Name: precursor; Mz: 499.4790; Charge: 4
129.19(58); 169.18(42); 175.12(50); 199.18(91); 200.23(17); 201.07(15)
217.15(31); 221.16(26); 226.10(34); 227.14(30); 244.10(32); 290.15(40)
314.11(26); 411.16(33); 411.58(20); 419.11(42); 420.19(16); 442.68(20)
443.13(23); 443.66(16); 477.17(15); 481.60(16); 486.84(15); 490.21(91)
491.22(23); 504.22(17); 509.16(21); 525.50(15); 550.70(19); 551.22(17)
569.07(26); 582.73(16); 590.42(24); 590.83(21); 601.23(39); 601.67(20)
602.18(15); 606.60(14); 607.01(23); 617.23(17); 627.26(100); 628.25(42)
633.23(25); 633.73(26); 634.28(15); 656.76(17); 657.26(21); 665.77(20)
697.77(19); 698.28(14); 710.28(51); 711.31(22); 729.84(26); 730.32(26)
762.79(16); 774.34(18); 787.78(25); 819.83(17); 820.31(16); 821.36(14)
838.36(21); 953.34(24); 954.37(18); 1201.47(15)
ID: ILMDKETFDQM(+15.99)HAEDR [firm]
Elemental formula: C83H131N23O30S2
Monoisotopic mass: 1993.8874 Da
Mass error: -0.2 ppm
Intensity explained: 42%
Protein match: Transaldolase (tal, Q119R0)
Position in protein: 280-295
Species: Trichodesmium erythraeum
Order taken from the database: D4-K5, D9-Q10
Explained peaks:
175.12  y1
199.18  a2
290.15  y2
314.11  y5++
419.11  y3
420.19  y3 iso1
490.21  y4
491.22  y4 iso1
509.16  y8++
582.73  y9++
590.42  y14+++
601.23  b5
627.26  y5
628.25  y5 iso1
633.73  y10++
697.77  y11++
730.32  b6
774.34  y6
819.83  y13++

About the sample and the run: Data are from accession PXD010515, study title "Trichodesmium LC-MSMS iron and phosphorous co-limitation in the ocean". The sample was taken from Trichodesmium erythraeum IMS101. The sample: strain: IMS101. The peptides come from proteins digested with trypsin. Acquired on Orbitrap Fusion. The fragment scans are low resolution (about ±0.5 m/z).